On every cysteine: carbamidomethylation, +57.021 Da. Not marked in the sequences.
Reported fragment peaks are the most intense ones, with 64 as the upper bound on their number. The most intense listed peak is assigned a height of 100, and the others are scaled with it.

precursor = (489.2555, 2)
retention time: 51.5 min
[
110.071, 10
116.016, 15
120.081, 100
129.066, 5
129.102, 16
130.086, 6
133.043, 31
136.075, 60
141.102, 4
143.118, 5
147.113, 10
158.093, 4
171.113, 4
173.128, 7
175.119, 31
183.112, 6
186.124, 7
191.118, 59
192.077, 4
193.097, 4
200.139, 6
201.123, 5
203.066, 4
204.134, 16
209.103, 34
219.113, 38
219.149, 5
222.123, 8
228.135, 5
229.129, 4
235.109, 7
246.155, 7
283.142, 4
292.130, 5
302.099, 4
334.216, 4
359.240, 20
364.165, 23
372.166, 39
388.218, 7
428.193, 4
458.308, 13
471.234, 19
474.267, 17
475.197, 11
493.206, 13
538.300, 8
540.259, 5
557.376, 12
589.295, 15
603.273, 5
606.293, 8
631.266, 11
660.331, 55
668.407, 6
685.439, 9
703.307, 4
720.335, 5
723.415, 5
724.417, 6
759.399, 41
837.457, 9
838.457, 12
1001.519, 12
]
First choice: AFVADDIAR [0.99]
PTMs: none
Formula: C43H68N12O14
Precursor error: -1.4 ppm
Bonds covered: 7 of 8
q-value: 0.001
Source protein: Adenosylmethionine-8-amino-7-oxononanoate aminotransferase (bioA, Q1LS76)
Protein's organism: Cupriavidus metallidurans
Stretches of unproven order: A1-F2
Fragment assignments:
| m/z | ion |
|---|---|
| 120.08 | F immonium |
| 191.12 | a2 |
| 660.33 | y6 |
| 759.40 | y7 |
| 219.11 | b2 |
| 175.12 | y1 |
| 359.24 | y3 |
| 474.27 | y4 |
| 589.30 | y5 |
| 246.16 | y2 |
| 143.12 | int VA-CO |
| 158.09 | y1-NH3 |
| 229.13 | y2-NH3 |
| 302.10 | int ADD |
| 171.11 | int VA |
Another precursor seems to contribute: AHYVCLNIECGK (3+, m/z 488.56): y1 147.11, y2 204.13, b2 209.10, y3 364.17, b3 372.17, b4 471.23, y4 493.21, y5 606.29, b5 631.27, y6 720.34

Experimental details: The biological source of the sample is Cupriavidus metallidurans CH34. The proteins underwent trypsin digestion. Instrument and fragmentation method: Orbitrap Exploris 480, HCD.